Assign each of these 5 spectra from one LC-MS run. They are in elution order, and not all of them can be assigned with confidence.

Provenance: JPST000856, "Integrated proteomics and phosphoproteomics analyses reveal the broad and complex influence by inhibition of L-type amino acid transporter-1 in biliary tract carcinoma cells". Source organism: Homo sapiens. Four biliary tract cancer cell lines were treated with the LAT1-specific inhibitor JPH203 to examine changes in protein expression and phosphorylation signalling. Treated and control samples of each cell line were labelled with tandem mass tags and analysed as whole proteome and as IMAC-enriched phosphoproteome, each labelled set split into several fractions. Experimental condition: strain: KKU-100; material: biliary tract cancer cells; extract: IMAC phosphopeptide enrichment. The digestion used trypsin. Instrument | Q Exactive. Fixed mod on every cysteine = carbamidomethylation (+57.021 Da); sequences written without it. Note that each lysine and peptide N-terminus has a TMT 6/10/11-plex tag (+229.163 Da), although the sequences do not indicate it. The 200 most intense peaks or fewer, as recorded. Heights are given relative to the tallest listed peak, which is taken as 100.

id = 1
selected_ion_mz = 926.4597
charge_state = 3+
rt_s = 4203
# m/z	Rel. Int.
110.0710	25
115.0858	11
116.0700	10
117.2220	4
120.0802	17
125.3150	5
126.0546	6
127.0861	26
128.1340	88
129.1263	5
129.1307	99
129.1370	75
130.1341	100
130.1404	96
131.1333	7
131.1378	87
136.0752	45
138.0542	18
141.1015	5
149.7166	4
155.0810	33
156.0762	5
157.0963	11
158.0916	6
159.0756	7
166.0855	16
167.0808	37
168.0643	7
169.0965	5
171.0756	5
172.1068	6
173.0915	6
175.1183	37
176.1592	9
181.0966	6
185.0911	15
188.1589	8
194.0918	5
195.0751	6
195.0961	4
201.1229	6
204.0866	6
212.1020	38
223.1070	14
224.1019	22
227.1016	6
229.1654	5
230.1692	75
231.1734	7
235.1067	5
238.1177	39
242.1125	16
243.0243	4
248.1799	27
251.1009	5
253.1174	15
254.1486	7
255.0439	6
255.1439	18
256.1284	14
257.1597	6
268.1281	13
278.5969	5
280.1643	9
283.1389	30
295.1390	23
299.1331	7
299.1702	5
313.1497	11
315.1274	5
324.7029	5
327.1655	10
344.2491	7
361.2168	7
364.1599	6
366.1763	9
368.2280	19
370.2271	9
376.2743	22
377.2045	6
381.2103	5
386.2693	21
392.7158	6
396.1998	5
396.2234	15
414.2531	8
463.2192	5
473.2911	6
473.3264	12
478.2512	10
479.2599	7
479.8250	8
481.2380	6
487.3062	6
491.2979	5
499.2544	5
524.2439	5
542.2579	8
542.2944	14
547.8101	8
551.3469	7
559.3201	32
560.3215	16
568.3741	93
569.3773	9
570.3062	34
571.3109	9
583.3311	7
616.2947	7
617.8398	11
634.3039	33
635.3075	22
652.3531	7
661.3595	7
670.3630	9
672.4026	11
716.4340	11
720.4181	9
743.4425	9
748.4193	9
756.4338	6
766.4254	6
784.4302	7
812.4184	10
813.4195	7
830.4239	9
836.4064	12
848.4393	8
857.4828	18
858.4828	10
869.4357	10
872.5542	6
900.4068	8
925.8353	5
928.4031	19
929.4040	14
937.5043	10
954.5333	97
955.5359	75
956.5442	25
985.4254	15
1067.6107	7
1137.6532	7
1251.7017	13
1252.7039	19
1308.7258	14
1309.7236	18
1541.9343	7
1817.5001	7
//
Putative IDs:
  M[Oxidation]TSS[Phospho]PVGPGTASAGPSLPGGALPTSVR [70%]
  M[Oxidation]TS[Phospho]SPVGPGTASAGPSLPGGALPTSVR [25%]
Ion assignments (best match): 128.1340 (reporter); 129.1263 (reporter); 129.1307 (reporter); 129.1370 (reporter); 130.1341 (reporter); 130.1404 (reporter); 131.1333 (reporter); 131.1378 (reporter); 158.0916 (y1-NH3); 172.1068 (y3-H2O 2+); 175.1183 (y1); 212.1020 (internal-GPG); 224.1019 (internal-GPS-H2O); 230.1692 (tag ion); 231.1734 (tag ion M+1); 238.1177 (internal-PGT-H2O); 242.1125 (internal-GPS); 254.1486 (internal-PVG); 256.1284 (internal-PGT); 257.1597 (y2-NH3); 280.1643 (y5 2+); 283.1389 (internal-PGGA); 299.1702 (internal-GGAL); 313.1497 (internal-GPGT); 327.1655 (internal-PGTA); 361.2168 (y3); 377.2045 (b1); 396.2234 (internal-PGGAL); 414.2531 (b2-CH4SO); 478.2512 (b2); 542.2944 (y5-NH3); 559.3201 (y5); 560.3215 (y5 M+1); 617.8398 (y13-NH3 2+); 634.3039 (b4-H3PO4); 635.3075 (b4-H3PO4 M+1); 672.4026 (y6); 743.4425 (y7); 830.4239 (b6-H3PO4); 857.4828 (y9); 858.4828 (y9 M+1); 900.4068 (a6); 928.4031 (b6); 929.4040 (b6 M+1); 937.5043 (y10-NH3); 954.5333 (y10); 955.5359 (y10 M+1); 956.5442 (y10 M+2); 985.4254 (b7); 1067.6107 (y11); 1251.7017 (y13); 1252.7039 (y13 M+1); 1308.7258 (y14); 1309.7236 (y14 M+1)

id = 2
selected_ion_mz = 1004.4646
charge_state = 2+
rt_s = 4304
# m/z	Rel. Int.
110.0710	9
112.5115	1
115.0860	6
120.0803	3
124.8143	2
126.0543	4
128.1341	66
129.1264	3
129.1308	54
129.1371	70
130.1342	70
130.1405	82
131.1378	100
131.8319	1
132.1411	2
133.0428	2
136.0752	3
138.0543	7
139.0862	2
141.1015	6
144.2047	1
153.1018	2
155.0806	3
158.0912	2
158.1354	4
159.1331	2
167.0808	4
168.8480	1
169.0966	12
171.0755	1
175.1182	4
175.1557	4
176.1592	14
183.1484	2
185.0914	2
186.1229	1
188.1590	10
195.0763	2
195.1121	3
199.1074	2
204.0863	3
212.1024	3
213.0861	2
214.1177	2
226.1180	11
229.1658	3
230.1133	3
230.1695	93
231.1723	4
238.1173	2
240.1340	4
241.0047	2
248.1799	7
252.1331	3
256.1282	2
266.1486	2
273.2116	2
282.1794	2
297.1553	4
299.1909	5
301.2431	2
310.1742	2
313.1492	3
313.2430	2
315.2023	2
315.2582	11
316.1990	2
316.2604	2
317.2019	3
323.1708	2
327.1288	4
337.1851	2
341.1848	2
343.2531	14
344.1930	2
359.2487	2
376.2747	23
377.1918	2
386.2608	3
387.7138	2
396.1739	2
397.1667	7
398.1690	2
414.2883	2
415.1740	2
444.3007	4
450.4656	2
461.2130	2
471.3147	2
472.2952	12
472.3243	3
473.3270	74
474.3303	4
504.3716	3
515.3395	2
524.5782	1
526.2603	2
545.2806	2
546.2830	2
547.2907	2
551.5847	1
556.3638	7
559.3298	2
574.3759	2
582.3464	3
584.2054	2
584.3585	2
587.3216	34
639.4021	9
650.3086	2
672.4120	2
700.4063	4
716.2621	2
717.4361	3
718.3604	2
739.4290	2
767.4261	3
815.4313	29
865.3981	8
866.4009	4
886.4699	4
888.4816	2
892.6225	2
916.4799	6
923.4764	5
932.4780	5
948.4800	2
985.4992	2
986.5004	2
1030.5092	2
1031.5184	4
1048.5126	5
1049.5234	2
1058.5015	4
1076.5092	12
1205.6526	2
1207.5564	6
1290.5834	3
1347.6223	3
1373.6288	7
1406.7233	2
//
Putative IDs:
  LEDLDTCMM[Oxidation]T[Phospho]PK [90%]
  LEDLDTCM[Oxidation]MT[Phospho]PK [5%]
Ion assignments (best match): 128.1341 (reporter); 129.1264 (reporter); 129.1308 (reporter); 129.1371 (reporter); 130.1342 (reporter); 130.1405 (reporter); 131.1378 (reporter); 132.1411 (reporter M+1); 133.0428 (imm(C(cam))); 230.1695 (tag ion); 231.1723 (tag ion M+1); 315.2582 (a1); 316.2604 (a1 M+1); 343.2531 (b1); 359.2487 (y1-NH3); 376.2747 (y1); 444.3007 (a2); 472.2952 (b2); 473.3270 (y2); 474.3303 (y2 M+1); 556.3638 (y3-H3PO4); 559.3298 (a3); 587.3216 (b3); 672.4120 (a4); 700.4063 (b4); 815.4313 (b5); 888.4816 (a6); 916.4799 (b6); 1048.5126 (a7); 1049.5234 (a7 M+1); 1058.5015 (b7-H2O); 1076.5092 (b7); 1207.5564 (b8); 1290.5834 (b9-CH4SO)

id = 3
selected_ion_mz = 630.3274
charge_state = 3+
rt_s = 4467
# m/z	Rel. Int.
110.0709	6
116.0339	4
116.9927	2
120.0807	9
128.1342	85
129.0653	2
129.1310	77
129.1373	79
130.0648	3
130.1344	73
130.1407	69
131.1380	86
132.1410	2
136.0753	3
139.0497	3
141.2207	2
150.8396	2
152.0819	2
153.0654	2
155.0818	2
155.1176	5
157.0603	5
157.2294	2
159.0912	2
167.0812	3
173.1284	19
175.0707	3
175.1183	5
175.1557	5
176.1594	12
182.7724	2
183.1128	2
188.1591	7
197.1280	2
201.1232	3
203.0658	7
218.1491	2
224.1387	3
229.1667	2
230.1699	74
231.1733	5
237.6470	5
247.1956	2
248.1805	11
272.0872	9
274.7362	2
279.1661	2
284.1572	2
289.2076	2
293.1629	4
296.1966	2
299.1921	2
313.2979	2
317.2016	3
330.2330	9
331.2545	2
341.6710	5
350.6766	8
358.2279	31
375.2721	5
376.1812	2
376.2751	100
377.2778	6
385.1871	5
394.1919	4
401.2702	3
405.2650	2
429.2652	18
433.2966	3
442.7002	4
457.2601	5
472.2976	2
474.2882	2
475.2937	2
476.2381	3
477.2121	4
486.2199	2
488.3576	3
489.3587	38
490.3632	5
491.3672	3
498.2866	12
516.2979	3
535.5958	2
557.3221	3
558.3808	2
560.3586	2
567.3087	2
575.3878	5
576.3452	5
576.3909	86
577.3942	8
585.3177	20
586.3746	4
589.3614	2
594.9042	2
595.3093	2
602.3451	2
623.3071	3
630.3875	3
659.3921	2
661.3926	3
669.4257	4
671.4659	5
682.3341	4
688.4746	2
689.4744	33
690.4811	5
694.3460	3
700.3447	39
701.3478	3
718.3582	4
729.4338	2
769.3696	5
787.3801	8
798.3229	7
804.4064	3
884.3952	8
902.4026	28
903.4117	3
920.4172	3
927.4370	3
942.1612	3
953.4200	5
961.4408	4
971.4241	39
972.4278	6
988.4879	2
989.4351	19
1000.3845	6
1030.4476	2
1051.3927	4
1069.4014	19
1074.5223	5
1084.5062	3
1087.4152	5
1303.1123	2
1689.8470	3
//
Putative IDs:
  QASS[Phospho]DSDSILSLK [85%]
  QAS[Phospho]SDSDSILSLK [15%]
Ion assignments (best match): 128.1342 (reporter); 129.1310 (reporter); 129.1373 (reporter); 130.1344 (reporter); 130.1407 (reporter); 131.1380 (reporter); 132.1410 (reporter M+1); 173.1284 (internal-SI-CO); 175.0707 (internal-DS-CO); 183.1128 (internal-SI-H2O); 201.1232 (internal-SI); 203.0658 (internal-DS); 230.1699 (tag ion); 231.1733 (tag ion M+1); 330.2330 (a1); 358.2279 (b1); 376.2751 (y1); 377.2778 (y1 M+1); 401.2702 (a2); 429.2652 (b2); 489.3587 (y2); 490.3632 (y2 M+1); 491.3672 (y2 M+2); 498.2866 (b3-H2O); 516.2979 (b3); 558.3808 (y3-H2O); 576.3909 (y3); 577.3942 (y3 M+1); 585.3177 (b4-H3PO4); 671.4659 (y4-H2O); 689.4744 (y4); 690.4811 (y4 M+1); 700.3447 (b5-H3PO4); 701.3478 (b5-H3PO4 M+1); 787.3801 (b6-H3PO4); 798.3229 (b5); 902.4026 (b7-H3PO4); 903.4117 (b7-H3PO4 M+1); 989.4351 (b8-H3PO4); 1000.3845 (b7); 1069.4014 (b8-H2O); 1087.4152 (b8)

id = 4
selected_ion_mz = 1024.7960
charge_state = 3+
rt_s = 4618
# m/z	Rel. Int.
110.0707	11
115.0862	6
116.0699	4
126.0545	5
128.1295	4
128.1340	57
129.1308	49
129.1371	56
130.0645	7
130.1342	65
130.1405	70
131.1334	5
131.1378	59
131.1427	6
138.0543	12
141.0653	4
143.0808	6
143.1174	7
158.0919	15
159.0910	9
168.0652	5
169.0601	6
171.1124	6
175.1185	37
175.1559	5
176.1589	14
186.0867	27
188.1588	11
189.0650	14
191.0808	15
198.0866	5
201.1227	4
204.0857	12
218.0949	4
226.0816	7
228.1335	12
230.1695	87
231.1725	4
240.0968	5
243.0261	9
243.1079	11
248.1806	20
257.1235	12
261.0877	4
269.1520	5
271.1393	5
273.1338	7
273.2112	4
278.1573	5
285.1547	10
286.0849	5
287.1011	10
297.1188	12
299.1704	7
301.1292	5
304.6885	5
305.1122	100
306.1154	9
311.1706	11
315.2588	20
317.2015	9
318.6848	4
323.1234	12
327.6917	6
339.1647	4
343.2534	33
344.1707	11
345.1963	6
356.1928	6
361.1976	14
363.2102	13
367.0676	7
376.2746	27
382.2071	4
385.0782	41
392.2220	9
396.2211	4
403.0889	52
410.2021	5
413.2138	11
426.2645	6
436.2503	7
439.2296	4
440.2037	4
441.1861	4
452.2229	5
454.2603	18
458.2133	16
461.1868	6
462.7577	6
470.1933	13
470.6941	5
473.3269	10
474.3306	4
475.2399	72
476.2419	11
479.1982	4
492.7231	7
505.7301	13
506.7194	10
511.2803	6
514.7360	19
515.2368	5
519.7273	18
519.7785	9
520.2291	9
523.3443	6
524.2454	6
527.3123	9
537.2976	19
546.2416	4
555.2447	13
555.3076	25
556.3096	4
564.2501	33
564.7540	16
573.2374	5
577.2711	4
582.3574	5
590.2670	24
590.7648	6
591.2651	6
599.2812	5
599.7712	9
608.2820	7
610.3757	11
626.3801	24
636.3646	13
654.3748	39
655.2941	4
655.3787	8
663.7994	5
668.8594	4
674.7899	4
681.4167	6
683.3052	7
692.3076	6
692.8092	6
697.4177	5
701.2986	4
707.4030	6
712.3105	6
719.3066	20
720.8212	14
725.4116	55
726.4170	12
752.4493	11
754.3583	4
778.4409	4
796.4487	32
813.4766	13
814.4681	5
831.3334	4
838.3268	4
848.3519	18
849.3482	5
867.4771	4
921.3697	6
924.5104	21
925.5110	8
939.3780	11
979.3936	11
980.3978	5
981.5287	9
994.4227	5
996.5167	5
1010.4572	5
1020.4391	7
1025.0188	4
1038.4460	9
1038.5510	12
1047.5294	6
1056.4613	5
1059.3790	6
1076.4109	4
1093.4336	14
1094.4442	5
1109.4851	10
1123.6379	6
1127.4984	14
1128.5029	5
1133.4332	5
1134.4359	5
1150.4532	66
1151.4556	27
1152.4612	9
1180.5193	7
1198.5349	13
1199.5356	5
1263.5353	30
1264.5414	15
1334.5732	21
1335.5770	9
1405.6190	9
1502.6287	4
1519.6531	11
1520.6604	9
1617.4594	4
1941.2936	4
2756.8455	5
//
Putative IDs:
  SHTVAAQLENY[Phospho]GM[Oxidation]PFS[Phospho]RTEDGK [40%]
  SHTVAAQLENY[Phospho]GM[Oxidation]PFSRT[Phospho]EDGK [25%]
  SHTVAAQLENYGM[Oxidation]PFS[Phospho]RT[Phospho]EDGK [20%]
Ion assignments (best match): 110.0707 (imm(H)); 128.1295 (reporter); 128.1340 (reporter); 129.1308 (reporter); 129.1371 (reporter); 130.1342 (reporter); 130.1405 (reporter); 131.1334 (reporter); 131.1378 (reporter); 131.1427 (reporter); 230.1695 (tag ion); 231.1725 (tag ion M+1); 269.1520 (b3-H2O 2+); 278.1573 (b3 2+); 317.2015 (b1); 318.6848 (b4-H2O 2+); 327.6917 (b4 2+); 363.2102 (b5 2+); 376.2746 (y1); 426.2645 (a2); 436.2503 (b2-H2O); 454.2603 (b2); 462.7577 (b7 2+); 527.3123 (a3); 537.2976 (b3-H2O); 555.3076 (b3); 556.3096 (b3 M+1); 626.3801 (a4); 636.3646 (b4-H2O); 654.3748 (b4); 655.3787 (b4 M+1); 697.4177 (a5); 707.4030 (b5-H2O); 725.4116 (b5); 726.4170 (b5 M+1); 778.4409 (b6-H2O); 796.4487 (b6); 924.5104 (b7); 925.5110 (b7 M+1)

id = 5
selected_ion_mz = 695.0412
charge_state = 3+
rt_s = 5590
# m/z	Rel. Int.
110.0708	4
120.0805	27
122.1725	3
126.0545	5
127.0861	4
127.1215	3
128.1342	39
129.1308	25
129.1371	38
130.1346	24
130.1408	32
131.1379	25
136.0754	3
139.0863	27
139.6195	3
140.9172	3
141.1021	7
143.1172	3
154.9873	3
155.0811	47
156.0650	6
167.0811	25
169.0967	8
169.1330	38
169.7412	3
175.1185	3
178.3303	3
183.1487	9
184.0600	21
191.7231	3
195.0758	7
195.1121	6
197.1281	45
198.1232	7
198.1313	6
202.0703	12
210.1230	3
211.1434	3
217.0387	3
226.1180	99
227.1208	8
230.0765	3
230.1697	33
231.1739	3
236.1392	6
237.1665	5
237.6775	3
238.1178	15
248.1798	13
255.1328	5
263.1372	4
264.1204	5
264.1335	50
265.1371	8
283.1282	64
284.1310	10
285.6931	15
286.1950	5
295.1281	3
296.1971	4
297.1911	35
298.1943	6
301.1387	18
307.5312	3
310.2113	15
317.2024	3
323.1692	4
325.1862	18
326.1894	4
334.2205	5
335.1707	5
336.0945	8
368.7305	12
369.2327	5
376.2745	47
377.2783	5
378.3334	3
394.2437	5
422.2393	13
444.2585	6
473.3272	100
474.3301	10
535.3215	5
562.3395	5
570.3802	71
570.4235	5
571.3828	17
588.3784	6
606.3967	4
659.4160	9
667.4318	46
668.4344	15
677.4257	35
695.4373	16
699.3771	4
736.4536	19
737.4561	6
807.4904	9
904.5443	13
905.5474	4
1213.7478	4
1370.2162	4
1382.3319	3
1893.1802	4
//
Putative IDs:
  LSMEDSKS[Phospho]PPPK [85%]
Ion assignments: 127.1215 (reporter); 128.1342 (reporter); 129.1308 (reporter); 129.1371 (reporter); 130.1346 (reporter); 130.1408 (reporter); 131.1379 (reporter); 230.1697 (tag ion); 231.1739 (tag ion M+1); 237.1665 (y2 2+); 285.6931 (y3 2+); 286.1950 (y3 2+ M+1); 334.2205 (y4 2+); 368.7305 (y5-H3PO4 2+); 369.2327 (y5-H3PO4 2+ M+1); 376.2745 (y1); 377.2783 (y1 M+1); 473.3272 (y2); 474.3301 (y2 M+1); 570.3802 (y3); 571.3828 (y3 M+1); 667.4318 (y4); 668.4344 (y4 M+1); 736.4536 (y5-H3PO4); 737.4561 (y5-H3PO4 M+1)